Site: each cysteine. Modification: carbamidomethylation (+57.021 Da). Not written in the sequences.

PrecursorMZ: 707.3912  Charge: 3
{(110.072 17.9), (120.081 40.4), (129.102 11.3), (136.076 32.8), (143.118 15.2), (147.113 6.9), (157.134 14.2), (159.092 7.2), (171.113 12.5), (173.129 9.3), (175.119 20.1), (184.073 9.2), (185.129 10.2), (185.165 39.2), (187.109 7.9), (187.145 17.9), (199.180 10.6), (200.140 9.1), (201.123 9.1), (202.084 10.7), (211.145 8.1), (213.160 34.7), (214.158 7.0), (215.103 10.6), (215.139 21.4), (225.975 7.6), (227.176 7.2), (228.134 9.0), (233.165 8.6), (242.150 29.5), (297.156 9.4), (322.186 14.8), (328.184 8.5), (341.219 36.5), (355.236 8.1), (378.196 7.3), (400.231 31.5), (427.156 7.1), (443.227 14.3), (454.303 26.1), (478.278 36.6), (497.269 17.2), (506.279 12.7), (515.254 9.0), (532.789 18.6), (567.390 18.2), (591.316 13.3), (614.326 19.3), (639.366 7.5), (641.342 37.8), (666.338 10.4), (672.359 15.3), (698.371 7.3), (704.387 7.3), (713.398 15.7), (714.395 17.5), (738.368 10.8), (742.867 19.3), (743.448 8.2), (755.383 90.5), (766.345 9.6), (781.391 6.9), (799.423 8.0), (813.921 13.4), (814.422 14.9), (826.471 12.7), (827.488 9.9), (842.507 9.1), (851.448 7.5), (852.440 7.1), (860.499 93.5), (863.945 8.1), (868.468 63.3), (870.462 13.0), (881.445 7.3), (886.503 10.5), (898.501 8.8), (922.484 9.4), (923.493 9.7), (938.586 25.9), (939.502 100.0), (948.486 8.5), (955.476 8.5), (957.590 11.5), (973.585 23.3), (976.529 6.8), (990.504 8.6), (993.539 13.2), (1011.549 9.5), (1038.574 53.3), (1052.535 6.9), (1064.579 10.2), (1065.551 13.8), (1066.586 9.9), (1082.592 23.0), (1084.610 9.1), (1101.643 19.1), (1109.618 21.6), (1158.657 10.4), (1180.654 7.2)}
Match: VLQLINDNTAVALNYGVFR [almost certain]
PTMs: none
Calculated monoisotopic mass: 2119.1426 Da
Measured neutral mass: 2119.152 Da
Order not shown by the fragments: V1-L2, N6-T9, G16-V17
Assigned peaks: 120.08 [immonium F], 136.08 [immonium Y], 143.12 [internal-AV-CO], 157.13 [internal-AL-CO], 171.11 [internal-AV], 175.12 [y1], 185.13 [internal-AL], 185.17 [a2], 199.18 [internal-LI-CO], 200.14 [internal-IN-CO], 213.16 [b2], 227.18 [internal-LI], 228.13 [internal-IN], 242.15 [internal-LQ], 322.19 [y2], 341.22 [b3], 355.24 [internal-LQL], 378.20 [y6 2+], 454.30 [b4], 478.28 [y4], 567.39 [b5], 641.34 [y5], 755.38 [y6], 851.45 [y7-NH3], 868.47 [y7], 922.48 [y8-NH3], 923.49 [y8-NH3 13C], 939.50 [y8], 993.54 [b9-H2O], 1011.55 [b9], 1038.57 [y9], 1064.58 [b10-H2O], 1065.55 [b10-NH3], 1082.59 [b10], 1109.62 [y10]

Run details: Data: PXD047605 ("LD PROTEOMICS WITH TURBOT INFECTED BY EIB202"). Source organism: Scophthalmus maximus. Sample details: material: liver lipid droplets; time: 48 hours post-injection; treatment: PBS injection (control). The enzyme used for digestion was trypsin. The peptide ions were fragmented by HCD; the mass spectrometer was Q Exactive HF.